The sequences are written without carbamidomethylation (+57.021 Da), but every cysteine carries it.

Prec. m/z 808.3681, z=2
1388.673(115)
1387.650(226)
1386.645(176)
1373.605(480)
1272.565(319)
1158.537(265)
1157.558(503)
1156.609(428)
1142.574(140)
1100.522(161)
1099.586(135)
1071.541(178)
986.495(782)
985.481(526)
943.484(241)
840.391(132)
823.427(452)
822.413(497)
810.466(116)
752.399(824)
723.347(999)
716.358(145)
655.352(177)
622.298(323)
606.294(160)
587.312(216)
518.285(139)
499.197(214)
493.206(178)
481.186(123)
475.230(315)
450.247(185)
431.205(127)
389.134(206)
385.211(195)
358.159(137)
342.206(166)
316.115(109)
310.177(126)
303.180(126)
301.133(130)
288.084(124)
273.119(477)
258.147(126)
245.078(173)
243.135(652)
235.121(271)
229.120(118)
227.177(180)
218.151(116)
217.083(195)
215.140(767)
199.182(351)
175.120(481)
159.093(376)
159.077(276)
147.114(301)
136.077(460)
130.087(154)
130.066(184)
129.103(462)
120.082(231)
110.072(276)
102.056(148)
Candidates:
* IETDGDYVTFGNER (0.99)
PTMs: none
Chemical formula: C69H102N18O27
Calculated mass: 1614.7162 Da
Error: +3.4 ppm
Intensity explained: 36%
Observed mass: 1614.722 Da
Order taken from the database: I1-E2, D4-D6, G11-E13
Explained peaks:
102.06 → imm E
120.08 → imm F
136.08 → imm Y
175.12 → y1
215.14 → a2
243.14 → b2
288.08 → int DGD
389.13 → int TDGD
475.23 → y4
622.30 → y5
723.35 → y6
822.41 → y7
985.48 → y8
1272.57 → y11
1373.61 → y12

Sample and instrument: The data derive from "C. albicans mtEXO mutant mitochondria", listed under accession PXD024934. Species sampled: Candida albicans. Digested with trypsin. Tandem mass spectra were obtained on LTQ Orbitrap Elite by means of HCD fragmentation.